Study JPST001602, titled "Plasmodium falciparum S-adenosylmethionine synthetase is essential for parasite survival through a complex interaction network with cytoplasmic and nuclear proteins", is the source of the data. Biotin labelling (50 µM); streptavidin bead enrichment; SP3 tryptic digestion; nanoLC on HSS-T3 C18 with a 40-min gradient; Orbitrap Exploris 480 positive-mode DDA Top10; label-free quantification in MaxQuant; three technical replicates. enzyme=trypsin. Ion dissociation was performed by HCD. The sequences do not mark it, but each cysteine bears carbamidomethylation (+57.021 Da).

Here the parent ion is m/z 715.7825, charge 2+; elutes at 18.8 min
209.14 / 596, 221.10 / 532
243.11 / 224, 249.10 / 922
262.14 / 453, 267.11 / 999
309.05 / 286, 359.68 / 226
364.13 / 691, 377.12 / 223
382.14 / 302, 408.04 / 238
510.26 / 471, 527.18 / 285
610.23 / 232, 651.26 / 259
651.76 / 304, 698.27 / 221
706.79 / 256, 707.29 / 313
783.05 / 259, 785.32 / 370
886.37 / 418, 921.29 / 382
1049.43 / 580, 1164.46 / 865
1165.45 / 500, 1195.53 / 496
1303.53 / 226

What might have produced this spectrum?
EHDYTCDFTDK
Match probability: 0.99

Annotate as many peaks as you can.
267.11 b2
249.10 b2-H2O
1164.46 y9
364.13 b3-H2O
1049.43 y8
510.26 y4
262.14 y2
886.37 y7
921.29 b7
785.32 y6
651.76 y10++ 13C
382.14 b3
527.18 b4-H2O
651.26 y10++
377.12 TCD internal

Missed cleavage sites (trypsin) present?
No missed cleavages.

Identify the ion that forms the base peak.
The signal at m/z 267.11 is annotated b2: the first 2 residues (EH), charge 1+.

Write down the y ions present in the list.
y2, y4, y6, y7, y8, y9 and y10.